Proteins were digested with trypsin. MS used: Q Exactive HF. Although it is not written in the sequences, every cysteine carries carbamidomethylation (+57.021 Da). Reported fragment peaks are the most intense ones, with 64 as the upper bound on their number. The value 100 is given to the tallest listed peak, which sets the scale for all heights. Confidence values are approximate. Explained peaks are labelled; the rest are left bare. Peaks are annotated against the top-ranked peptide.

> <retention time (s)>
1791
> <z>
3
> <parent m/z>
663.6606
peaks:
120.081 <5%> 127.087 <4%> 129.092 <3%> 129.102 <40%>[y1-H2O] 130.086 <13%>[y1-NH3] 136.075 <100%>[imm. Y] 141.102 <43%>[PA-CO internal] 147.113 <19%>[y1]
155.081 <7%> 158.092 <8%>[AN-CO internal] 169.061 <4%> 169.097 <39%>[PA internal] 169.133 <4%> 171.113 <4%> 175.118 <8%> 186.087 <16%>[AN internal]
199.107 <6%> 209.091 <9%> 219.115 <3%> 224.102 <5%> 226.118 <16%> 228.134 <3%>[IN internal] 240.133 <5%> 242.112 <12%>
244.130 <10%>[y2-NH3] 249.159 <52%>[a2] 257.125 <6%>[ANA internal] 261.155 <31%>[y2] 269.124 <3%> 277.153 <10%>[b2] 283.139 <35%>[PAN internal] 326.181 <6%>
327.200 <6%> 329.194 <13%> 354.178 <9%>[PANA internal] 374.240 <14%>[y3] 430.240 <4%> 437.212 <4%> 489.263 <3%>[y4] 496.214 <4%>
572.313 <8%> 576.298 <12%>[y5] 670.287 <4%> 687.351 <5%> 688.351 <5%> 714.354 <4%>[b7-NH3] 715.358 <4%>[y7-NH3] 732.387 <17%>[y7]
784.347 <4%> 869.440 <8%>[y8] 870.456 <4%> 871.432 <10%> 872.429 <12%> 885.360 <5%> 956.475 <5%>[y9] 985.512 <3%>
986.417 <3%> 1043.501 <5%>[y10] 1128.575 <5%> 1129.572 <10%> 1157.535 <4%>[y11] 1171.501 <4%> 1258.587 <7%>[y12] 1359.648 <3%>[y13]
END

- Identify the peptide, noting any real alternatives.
  1. LYPANATTNSSHGVSDINK (prob. 99%)

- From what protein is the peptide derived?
  Dihydroorotase (pyrC, B4EYX5, Proteus mirabilis), residues 105 to 123.

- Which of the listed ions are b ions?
  b2.

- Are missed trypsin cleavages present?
  Missed sites: 0.